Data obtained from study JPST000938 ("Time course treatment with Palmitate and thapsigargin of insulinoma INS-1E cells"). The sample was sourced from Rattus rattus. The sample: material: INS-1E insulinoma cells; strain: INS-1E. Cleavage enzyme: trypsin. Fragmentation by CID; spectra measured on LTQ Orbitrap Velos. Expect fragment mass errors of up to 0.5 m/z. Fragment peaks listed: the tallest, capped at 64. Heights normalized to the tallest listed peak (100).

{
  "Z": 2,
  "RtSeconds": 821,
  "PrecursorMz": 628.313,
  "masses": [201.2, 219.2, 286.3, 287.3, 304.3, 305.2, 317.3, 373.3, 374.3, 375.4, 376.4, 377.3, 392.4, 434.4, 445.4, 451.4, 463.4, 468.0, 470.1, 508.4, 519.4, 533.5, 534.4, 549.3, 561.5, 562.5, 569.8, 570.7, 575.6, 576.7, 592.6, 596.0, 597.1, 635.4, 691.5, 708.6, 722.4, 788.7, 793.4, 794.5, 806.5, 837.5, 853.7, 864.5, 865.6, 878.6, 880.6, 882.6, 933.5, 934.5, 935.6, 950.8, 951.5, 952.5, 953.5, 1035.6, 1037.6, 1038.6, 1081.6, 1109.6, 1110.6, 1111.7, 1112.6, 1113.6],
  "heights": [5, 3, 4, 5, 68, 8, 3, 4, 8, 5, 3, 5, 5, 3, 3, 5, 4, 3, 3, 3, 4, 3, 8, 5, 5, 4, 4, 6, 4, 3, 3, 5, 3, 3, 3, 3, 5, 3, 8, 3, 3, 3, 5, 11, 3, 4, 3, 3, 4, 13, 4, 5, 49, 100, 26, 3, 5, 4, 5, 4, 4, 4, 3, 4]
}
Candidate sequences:
1. [+304.2054]-SAATW[+15.9949]DER [good, 90%]
PTMs: an iTRAQ 8-plex tag on the N-terminus and oxidation on W5 | Calculated mass: 1254.6147 Da | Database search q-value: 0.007 | Observed mass: 1254.611 Da | Stretches of unproven order: none
Explained peaks:
- b6, 952.5
- y2, 304.3
- b6 isotope, 953.5
- b6-H2O, 934.5
- y7, 864.5
- b3, 534.4
- y6, 793.4
- y2-NH3, 287.3
- b1, 392.4
- b7, 1081.6
- y5, 722.4
- b2, 463.4
- y2-H2O, 286.3
- b6-H2O isotope, 935.6
- y7 isotope, 865.6
- b2-H2O, 445.4
- b5, 837.5
- b4, 635.4
- y6 isotope, 794.5